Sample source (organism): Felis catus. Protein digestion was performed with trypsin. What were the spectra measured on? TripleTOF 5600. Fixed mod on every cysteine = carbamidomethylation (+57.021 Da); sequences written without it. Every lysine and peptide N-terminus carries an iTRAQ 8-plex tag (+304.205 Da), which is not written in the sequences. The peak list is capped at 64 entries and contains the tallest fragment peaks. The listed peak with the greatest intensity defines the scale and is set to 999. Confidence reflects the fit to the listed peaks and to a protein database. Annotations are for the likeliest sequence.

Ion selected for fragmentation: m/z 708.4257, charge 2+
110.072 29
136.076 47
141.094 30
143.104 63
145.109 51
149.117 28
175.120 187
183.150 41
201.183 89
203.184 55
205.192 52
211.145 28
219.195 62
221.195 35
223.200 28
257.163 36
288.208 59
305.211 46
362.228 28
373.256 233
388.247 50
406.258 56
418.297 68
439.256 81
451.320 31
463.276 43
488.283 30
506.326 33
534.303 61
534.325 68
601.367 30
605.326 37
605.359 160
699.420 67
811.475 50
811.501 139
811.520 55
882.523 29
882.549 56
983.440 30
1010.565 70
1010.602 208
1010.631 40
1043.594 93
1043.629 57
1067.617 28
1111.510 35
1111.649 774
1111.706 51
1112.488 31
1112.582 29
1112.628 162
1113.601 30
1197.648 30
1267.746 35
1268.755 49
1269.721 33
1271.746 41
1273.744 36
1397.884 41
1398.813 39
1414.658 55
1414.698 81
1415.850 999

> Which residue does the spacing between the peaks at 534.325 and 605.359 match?
Spacing 71.034 -> alanine (A), residue mass 71.037.

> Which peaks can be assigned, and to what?
175.120	y1
373.256	y3
488.283	y4
601.367	y5
811.501	y7
882.549	y8
1010.602	y10
406.258	b1
463.276	b2
534.325	b3
605.359	b4
1043.594	b8
257.163	y2-NH3
506.326	a3
699.420	parent-H2O^2
1415.850	parent
439.256	int(PIID)
305.211	intact tag

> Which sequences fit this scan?
TGAAPIIDVVR
Posterior probability: 99%
Not ruled out: none in contention

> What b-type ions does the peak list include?
b1, b2, b3, b4 and b8.